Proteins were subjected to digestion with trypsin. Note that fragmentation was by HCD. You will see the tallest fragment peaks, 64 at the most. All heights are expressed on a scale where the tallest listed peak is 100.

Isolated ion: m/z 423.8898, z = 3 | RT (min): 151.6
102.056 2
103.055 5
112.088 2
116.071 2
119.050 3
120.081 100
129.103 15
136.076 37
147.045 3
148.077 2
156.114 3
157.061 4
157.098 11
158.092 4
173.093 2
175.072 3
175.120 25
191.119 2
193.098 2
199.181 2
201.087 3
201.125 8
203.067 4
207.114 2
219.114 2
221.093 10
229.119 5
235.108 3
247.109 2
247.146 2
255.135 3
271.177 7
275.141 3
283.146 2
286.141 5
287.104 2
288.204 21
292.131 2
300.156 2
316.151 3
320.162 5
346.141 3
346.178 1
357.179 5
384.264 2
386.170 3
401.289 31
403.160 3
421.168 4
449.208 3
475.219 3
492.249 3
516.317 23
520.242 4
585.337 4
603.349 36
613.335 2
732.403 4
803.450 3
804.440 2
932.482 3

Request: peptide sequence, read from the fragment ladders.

With m/z 423.8898 and charge 3+, the precursor has a neutral mass of 1268.648 Da.

The y ions, taken from the C-terminus, build up from water plus a proton (19.018):
y1 175.120: +156.102 = R
y2 288.204: +113.084 = L/I
y3 401.289: +113.085 = L/I
y4 516.317: +115.028 = D
y5 603.349: +87.032 = S
Beyond the last y ion, up to the whole peptide (MH+): 666.31 = a gap of unknown composition

The b-ion series, read from the N-terminus, with a start of 1.007 (one proton):
b2 221.093: +220.086 = a gap that could be G + Y
b3 320.162: +99.069 = V
b4 449.208: +129.046 = E
b5 520.242: +71.034 = A

Given the precursor mass, the b ion at 520.242 and the y ion at 603.349 break bonds that are 147.07 apart: F

Combined: [220.086]VEAFSDLLR. These steps give only the mass of each gap. Any L could be I.

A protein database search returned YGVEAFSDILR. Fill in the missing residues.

220.086: YG, 220.085 by calculation
Total: 1268.640 Da calculated, 1268.648 Da from the precursor.

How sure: 0.99
Peak identities: 120.081 [F immonium]; 136.076 [Y immonium]; 603.349 [y(5)+]; 401.289 [y(3)+]; 175.120 [y(1)+]; 516.317 [y(4)+]; 288.204 [y(2)+]; 129.103 [internal GV-CO]; 157.098 [internal GV]; 221.093 [b(2)+]; 201.125 [internal VE-CO]; 271.177 [y(2)-NH3+]; 229.119 [internal VE]; 357.179 [internal GVEA]; 286.141 [internal GVE]; 320.162 [b(3)+]; 520.242 [b(5)+]; 585.337 [y(5)-H2O+]; 158.092 [y(1)-NH3+]; 732.403 [y(6)-H2O+]; 203.067 [internal SD]; 175.072 [internal SD-CO]; 492.249 [a(5)+]; 449.208 [b(4)+]; 803.450 [y(7)-H2O+]; 316.151 [internal SDI]; 932.482 [y(8)-H2O+]; 235.108 [internal FS]; 201.087 [internal EA]; 207.114 [internal FS-CO]; 300.156 [internal VEA]; 173.093 [internal EA-CO]; 112.088 [R-NH3 immonium]; 219.114 [internal AF]; 191.119 [internal AF-CO]; 193.098 [a(2)+]; 384.264 [y(3)-NH3+]; 102.056 [E immonium]